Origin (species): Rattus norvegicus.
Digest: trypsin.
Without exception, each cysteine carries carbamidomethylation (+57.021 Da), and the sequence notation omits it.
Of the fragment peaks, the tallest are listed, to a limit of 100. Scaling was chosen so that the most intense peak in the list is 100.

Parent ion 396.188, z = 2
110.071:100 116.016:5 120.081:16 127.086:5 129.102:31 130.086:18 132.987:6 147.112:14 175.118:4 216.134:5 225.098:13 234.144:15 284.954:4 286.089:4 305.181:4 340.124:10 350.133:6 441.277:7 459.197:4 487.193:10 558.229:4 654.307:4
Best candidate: HSDFASK, high
Intensity explained: 88%; Cleavages seen: 6 of 6; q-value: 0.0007; Species: Rattus norvegicus; Order taken from the database: none
Peak assignments: H immonium at 110.071 | F immonium at 120.081 | y1-18 at 129.102 | y1-17 at 130.086 | y1 at 147.112 | y2-18 at 216.134 | b2 at 225.098 | y2 at 234.144 | y3 at 305.181 | b3 at 340.124 | internal SDF at 350.133 | a4 at 459.197 | b4 at 487.193 | b5 at 558.229 | y6 at 654.307